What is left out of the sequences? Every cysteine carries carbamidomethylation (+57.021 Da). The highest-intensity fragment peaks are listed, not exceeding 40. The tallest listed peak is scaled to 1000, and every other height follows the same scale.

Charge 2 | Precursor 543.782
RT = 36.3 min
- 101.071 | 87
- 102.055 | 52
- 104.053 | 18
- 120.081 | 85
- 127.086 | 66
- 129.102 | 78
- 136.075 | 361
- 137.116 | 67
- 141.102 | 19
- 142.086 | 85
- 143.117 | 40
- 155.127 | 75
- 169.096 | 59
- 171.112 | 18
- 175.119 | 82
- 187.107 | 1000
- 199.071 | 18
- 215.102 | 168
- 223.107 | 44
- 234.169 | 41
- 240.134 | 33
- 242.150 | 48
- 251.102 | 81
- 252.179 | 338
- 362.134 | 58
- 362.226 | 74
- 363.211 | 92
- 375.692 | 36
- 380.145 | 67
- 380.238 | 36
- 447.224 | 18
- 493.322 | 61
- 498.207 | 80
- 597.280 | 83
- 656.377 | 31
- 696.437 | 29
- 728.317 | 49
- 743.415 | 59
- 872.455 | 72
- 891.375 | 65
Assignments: y1 at 155.127, y2 at 252.179, y3 at 380.238, y4 at 493.322, y5 at 656.377, y6 at 743.415, y7 at 872.455, b2 at 215.102, y1-H2O at 137.116, y2-H2O at 234.169, y3-H2O at 362.226, y3-NH3 at 363.211, a2 at 187.107, internal-SY-CO at 223.107, internal-LQ at 242.150, internal-SY at 251.102, internal-ESY-H2O at 362.134, internal-ESY at 380.145, immonium Q at 101.071, immonium E at 102.055, immonium Y at 136.075
Leading candidate: DVESYLQPK[+8.0142]
Match confidence: confident
Alternatives: none
Mods: a heavy SILAC label on K9
Calculated mass: 1085.5484 Da
Intensity explained: 75%
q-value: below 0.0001
Observed mass: 1085.549 Da
Order not fixed by the main ion series: D1-V2

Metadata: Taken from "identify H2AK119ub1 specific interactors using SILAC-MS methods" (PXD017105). The biological material was derived from Homo sapiens. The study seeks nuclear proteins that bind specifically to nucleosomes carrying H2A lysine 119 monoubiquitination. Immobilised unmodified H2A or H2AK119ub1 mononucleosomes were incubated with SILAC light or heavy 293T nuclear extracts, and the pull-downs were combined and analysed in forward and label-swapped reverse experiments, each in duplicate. Experimental condition: strain: HEK293T; material: nuclear extract pull-down; extract: mononucleosome pull-down, in-gel digest; bait: H2AK119ub1 mononucleosome and unmodified H2A mononucleosome mixed. The enzyme used for digestion was trypsin. Instrument = Q Exactive; fragmentation = HCD.